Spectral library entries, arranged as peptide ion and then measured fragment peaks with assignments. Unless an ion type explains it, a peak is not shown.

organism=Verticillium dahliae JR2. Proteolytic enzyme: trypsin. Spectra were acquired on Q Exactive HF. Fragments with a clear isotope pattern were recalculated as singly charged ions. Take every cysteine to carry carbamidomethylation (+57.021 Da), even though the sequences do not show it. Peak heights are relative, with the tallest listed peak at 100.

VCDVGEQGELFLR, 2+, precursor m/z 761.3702
120.081;7 (immonium F)
133.043;6 (immonium C(cam))
175.119;14 (y1)
187.108;4 (int. DV-CO)
215.103;1 (int. DV)
232.113;8 (a2)
260.107;23 (b2)
261.160;1 (int. LF)
276.065;29 (int. CD)
286.139;1 (int. VGE)
288.204;8 (y2)
315.133;1 (int. GEQ)
347.138;3 (a3)
375.134;55 (b3)
432.156;2 (int. CDVG)
435.271;8 (y3)
446.207;5 (a4)
474.200;1 (b4)
548.354;10 (y4)
660.263;1 (b6)
677.400;2 (y5)
734.422;26 (y6)
844.468;2 (y7-H2O)
845.451;6 (y7-NH3)
862.479;26 (y7)
973.514;1 (y8-H2O)
974.502;2 (y8-NH3)
991.526;13 (y8)
1048.544;100 (y9)
1147.609;32 (y10)
1245.607;2 (y11-NH3)
1262.635;64 (y11)
1422.668;3 (y12)
How sure: confident, 99%

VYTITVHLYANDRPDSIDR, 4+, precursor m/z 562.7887
175.119;41 (y1)
186.087;5 (int. AN)
187.145;38 (int. TI-CO)
197.128;5 (int. TI-H2O)
215.139;20 (int. TI)
223.155;4 (int. HL-CO)
235.144;65 (a2)
237.123;35 (y4-NH3^2)
251.149;12 (int. HL)
263.139;15 (b2)
265.119;12 (int. YT)
298.175;19 (int. TIT-H2O)
316.186;7 (int. TIT)
338.182;7 (int. TVH)
429.724;5 (y7^2)
490.263;24 (y4)
557.612;4 (y14^3)
591.296;5 (y15^3)
702.350;11 (y6)
1321.609;35 (y11)
1434.710;51 (y12)
1571.761;100 (y13)
1670.832;27 (y14)
1771.879;57 (y15)
How sure: confident, 99%

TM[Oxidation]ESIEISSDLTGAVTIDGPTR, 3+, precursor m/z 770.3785
159.077;3 (int. TG)
173.129;4 (int. SI-CO)
175.119;4 (y1)
185.090;3 (b2-CH4SO)
187.145;3 (int. LT-CO)
197.129;3 (int. LT-H2O)
201.123;9 (int. SI)
203.066;2 (int. SD)
215.139;3 (int. LT)
228.132;3 (int. GAV)
230.113;5 (int. TGA)
249.091;17 (b2)
272.087;9 (int. SSD-H2O)
290.098;9 (int. SSD)
312.156;4 (int. ESI-H2O)
330.166;5 (int. ESI)
378.134;12 (b3)
413.212;3 (y4-NH3)
430.242;100 (y4)
447.153;8 (b4-H2O)
465.165;5 (b4)
545.268;32 (y5)
560.239;15 (b5-H2O)
658.351;27 (y6)
689.276;10 (b6-H2O)
707.290;24 (b6)
759.400;93 (y7)
802.360;9 (b7-H2O)
820.383;15 (b7)
858.474;36 (y8)
889.407;3 (b8-H2O)
907.412;2 (b8)
929.497;12 (y9)
986.530;73 (y10)
1069.545;2 (y11-H2O)
1087.568;37 (y11)
1109.462;25 (b10)
How sure: confident, 99%